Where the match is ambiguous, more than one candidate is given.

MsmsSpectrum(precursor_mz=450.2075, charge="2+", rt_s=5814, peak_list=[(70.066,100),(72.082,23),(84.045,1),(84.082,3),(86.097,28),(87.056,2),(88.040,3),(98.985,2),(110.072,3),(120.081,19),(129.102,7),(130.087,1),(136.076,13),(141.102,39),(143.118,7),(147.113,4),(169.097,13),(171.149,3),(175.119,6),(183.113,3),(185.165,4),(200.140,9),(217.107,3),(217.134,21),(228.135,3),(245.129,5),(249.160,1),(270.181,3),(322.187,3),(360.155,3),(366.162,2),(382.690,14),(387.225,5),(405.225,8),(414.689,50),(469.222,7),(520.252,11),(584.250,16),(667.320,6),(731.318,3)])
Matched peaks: 70.066 is imm P | 88.040 is imm D | 120.081 is imm F | 141.102 is a2 | 169.097 is b2 | 175.119 is y1 | 217.134 is internal PF-CO | 245.129 is internal PF | 322.187 is y2 | 360.155 is internal PFD | 366.162 is y5^2 | 382.690 is y6-CH4SO^2 | 405.225 is y3-CH4SO | 414.689 is y6^2 | 469.222 is y3 | 520.252 is y4-CH4SO | 584.250 is y4 | 667.320 is y5-CH4SO | 731.318 is y5
Likeliest peptide: APFDM(ox)FR
Confidence: very high
Chemical formula: C41H58N10O11S | Calculated mass: 898.4007 Da | Mass error: -0.3 ppm | Explained intensity: 72% | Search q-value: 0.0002 | From protein: Chaperone protein HtpG (htpG, P56116) | Protein positions: 289-295 | Taxon: Helicobacter pylori | Measured neutral mass: 898.400 Da | Order taken from the database: none

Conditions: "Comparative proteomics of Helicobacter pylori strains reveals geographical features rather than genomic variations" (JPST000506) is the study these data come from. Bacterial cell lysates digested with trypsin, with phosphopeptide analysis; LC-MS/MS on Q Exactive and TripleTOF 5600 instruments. Sample details: organism: Helicobacter pylori. The peptides come from proteins digested with trypsin.